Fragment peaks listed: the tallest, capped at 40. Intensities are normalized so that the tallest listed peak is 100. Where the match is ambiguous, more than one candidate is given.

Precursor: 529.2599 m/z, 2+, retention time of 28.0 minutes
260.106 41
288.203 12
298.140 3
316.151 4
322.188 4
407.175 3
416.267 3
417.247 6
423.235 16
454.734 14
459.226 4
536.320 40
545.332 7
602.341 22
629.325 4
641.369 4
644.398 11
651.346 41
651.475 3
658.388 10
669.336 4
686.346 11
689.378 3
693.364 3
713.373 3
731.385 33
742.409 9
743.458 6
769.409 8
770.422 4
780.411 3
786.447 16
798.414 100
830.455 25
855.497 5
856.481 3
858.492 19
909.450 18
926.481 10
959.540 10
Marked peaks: 798.414 [y6], 260.106 [b2], 651.346 [y5], 536.320 [y4], 909.450 [y7-NH3], 423.235 [y3], 454.734 [y7-H2O++], 926.481 [y7], 322.188 [y2], 780.411 [y6-H2O], 407.175 [b3]
Best match: MQFN(+0.98)ITFR
Confidence: very high
Chemical formula: C48H72N12O13S; Monoisotopic mass: 1056.5063 Da; Cleavages seen: 6 of 7; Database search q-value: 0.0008; From protein: Ribosome hibernation promoting factor (yfiA, Q1DDE8); Residues: 1-8; Protein's organism: Myxococcus xanthus; Neutral mass: 1056.505 Da

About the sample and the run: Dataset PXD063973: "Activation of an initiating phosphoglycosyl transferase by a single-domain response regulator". The material is from Myxococcus xanthus DK 1622. Recorded for this sample: strain: DK1622 background; material: cells. Proteolytic enzyme: trypsin. Fragmentation: HCD; instrument: Orbitrap Exploris 480.